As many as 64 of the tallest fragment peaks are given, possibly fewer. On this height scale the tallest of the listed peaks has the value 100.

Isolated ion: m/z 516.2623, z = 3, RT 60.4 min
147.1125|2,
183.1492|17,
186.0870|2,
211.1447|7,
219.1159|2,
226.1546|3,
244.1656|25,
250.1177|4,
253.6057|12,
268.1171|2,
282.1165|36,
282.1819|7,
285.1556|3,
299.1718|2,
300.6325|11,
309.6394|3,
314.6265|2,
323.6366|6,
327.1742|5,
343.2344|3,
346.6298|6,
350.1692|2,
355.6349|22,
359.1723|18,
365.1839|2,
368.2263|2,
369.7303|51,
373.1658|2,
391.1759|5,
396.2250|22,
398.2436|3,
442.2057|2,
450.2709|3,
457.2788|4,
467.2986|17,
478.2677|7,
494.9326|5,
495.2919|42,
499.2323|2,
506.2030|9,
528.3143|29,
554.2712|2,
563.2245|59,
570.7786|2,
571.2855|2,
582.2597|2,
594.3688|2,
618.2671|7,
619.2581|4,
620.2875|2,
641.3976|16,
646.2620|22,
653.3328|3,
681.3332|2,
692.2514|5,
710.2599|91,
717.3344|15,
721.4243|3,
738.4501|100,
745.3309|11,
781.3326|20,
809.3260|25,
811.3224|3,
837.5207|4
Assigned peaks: [(147.1125, "y1 +K"), (244.1656, "y2 +P"), (343.2344, "y3 +V"), (457.2788, "y4 +N"), (528.3143, "y5 +A"), (641.3976, "y6 +I"), (738.4501, "y7 +P"), (369.7303, "y7^2"), (837.5207, "y8 +V"), (391.1759, "b3 +RSM(ox)"), (506.2030, "b4 +D"), (253.6057, "b4^2"), (563.2245, "b5 +G"), (282.1165, "b5^2"), (710.2599, "b6 +M(ox)"), (355.6349, "b6^2"), (809.3260, "b7 +V"), (226.1546, "y2-18"), (721.4243, "y7-17"), (373.1658, "b3-18"), (442.2057, "b4-64"), (646.2620, "b6-64"), (692.2514, "b6-18"), (346.6298, "b6-18^2"), (745.3309, "b7-64"), (781.3326, "a7"), (494.9326, "parent-64^3"), (183.1492, "int. PI-28"), (186.0870, "int. AN"), (211.1447, "int. PI"), (282.1819, "int. PIA"), (285.1556, "int. ANV"), (299.1718, "int. IAN"), (396.2250, "int. PIAN"), (495.2919, "int. PIANV")]
Plausible peptides:
1) RSM(ox)DGM(ox)VPIANVPK - secure, 99%
Mods: oxidation on M3 and oxidation on M6
Elemental formula: C64H111N19O21S2
Mass error: +0.5 ppm
Intensity explained: 83%
Bonds covered: 11 of 13
Neutral mass: 1545.765 Da
Residues the ladder does not order: R1-M3

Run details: Sample conditions: organism: Saccharomyces cerevisiae. Proteolytic enzyme: trypsin. Fragmented by HCD.